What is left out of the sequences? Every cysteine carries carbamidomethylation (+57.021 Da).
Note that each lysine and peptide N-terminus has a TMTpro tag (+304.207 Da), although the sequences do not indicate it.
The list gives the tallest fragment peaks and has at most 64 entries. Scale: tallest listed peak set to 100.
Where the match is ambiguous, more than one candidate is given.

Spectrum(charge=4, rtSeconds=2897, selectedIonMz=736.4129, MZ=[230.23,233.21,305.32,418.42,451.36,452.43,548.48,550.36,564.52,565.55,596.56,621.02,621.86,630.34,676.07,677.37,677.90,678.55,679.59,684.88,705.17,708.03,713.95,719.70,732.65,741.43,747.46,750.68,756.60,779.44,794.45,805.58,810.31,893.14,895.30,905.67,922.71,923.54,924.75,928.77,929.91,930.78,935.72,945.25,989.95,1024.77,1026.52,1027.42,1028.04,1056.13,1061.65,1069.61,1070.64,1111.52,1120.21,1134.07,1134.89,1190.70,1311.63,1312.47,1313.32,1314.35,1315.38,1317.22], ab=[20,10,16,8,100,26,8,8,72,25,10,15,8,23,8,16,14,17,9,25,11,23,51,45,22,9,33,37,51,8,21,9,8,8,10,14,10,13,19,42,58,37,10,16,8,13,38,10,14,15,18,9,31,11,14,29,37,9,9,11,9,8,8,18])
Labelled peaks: 451.36 = y1, 564.52 = y2, 677.37 = y3, 805.58 = y4, 989.95 = y6, 1056.13 = y16^2, 719.70 = b4, 756.60 = b11^2, 1069.61 = b17^2, 1134.07 = b18^2, 747.46 = b11-18^2, 452.43 = y1 iso1, 565.55 = y2 iso1
ID: RNGSLLDCPPPEDPTIAQLLK [confident]
Modified residues: only the fixed ones
Monoisotopic mass: 2941.6192 Da
Precursor error: +1.1 ppm
Matched intensity: 33%
Bonds covered: 8 of 20
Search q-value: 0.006
Neutral mass: 2941.622 Da

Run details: The sample under study is from Mus musculus. Digested with trypsin. Instrument: Orbitrap Eclipse; fragmentation: HCD. Low-resolution MS/MS; allow 0.5 m/z on fragment masses.